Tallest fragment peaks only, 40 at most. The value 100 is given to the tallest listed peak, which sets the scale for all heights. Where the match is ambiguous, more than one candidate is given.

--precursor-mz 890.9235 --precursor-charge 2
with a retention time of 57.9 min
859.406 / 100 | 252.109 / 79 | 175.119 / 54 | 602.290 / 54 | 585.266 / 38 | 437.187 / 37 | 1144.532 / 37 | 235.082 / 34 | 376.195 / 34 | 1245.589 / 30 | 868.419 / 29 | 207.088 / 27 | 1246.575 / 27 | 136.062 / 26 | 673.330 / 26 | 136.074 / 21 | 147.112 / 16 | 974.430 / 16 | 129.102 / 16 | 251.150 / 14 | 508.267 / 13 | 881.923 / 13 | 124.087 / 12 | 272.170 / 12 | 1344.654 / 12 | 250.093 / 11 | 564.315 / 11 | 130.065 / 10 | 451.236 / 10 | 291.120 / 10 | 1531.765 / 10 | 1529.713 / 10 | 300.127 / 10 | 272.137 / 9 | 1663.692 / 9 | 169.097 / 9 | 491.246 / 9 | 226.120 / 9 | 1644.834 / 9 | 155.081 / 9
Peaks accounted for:
169.10 AP internal
175.12 y1
235.08 b2-NH3
252.11 b2
272.14 y2-NH3
291.12 b3-H2O
376.20 y3
437.19 b4
585.27 y5-NH3
602.29 y5
673.33 y6
859.41 y7
881.92 precursor-H2O²⁺
974.43 y8
1144.53 y10
1245.59 y11
1344.65 y12
Assignment: HNGQVTGIDWAPESNR
Confidence: near certain, 99%
Matched intensity: 64%
Cleavages seen: 10 of 15
Source protein: Actin-related protein 2/3 complex subunit 1B (ARPC1B, O15143)
Observed mass: 1779.832 Da

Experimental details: The sample analysed here came from Homo sapiens. Recorded for this sample: strain: primary fibroblasts; material: cell pellet; genotype: wild type; time: 0 days of labeling; growth state: confluent quiescent. Acquired with HCD fragmentation.